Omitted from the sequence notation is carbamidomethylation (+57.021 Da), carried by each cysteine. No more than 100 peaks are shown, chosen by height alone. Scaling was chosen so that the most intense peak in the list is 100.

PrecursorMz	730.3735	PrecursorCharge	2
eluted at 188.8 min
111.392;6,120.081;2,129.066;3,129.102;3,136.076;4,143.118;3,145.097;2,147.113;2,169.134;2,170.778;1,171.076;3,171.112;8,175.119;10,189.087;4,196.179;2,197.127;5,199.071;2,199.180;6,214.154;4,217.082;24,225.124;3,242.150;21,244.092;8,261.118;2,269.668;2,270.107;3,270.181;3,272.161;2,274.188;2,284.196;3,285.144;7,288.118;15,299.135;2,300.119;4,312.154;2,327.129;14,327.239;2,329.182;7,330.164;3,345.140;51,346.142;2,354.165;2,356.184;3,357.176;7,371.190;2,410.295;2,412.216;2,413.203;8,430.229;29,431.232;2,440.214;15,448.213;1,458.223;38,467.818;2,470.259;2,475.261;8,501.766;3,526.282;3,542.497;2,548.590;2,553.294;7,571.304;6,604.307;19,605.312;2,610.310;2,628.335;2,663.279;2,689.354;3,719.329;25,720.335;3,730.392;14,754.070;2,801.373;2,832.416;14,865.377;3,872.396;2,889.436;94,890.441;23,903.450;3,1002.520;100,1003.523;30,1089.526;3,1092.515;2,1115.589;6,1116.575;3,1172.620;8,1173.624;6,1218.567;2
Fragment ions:
y1 175.119
y2 274.188
y4 475.261
y5 604.307
y6 719.329
y7 832.416
y8 889.436
y9 1002.520
y9++ 501.766
y11 1172.620
b2 217.082
b3 288.118
b4 345.140
b5 458.223
b6 571.304
b7 628.335
b2-H2O 199.071
b3-H2O 270.107
b4-H2O 327.129
b5-H2O 440.214
b6-H2O 553.294
a2 189.087
a5 430.229
AG internal 129.066
GI-CO internal 143.118
GI internal 171.112
AGI internal 242.150
EN internal 244.092
GII internal 284.196
DAGI internal 357.176
b4 isotope 346.142
a5 isotope 431.232
y5 isotope 605.312
y6 isotope 720.335
y8 isotope 890.441
y9 isotope 1003.523
y11 isotope 1173.624
Best hit: TDAGIIGLDENSVR, 99%
PTMs: none; Formula: C60H102N18O24; Calculated monoisotopic mass: 1458.7314 Da; Intensity explained: 79%; Bond coverage: 11 of 13; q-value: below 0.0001; Protein match: Alkaline phosphatase (TRIADDRAFT_22012, B3RR73); Protein positions: 86-99; Measured neutral mass: 1458.732 Da; Stretches of unproven order: T1-D2, N11-S12

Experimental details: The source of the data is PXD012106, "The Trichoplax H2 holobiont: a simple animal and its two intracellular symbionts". Sample from Trichoplax sp. H2. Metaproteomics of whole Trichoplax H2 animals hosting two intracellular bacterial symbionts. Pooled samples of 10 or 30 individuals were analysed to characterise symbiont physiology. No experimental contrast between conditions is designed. Cleaved with trypsin. The fragmentation method was HCD, and the measurements were made on Q Exactive.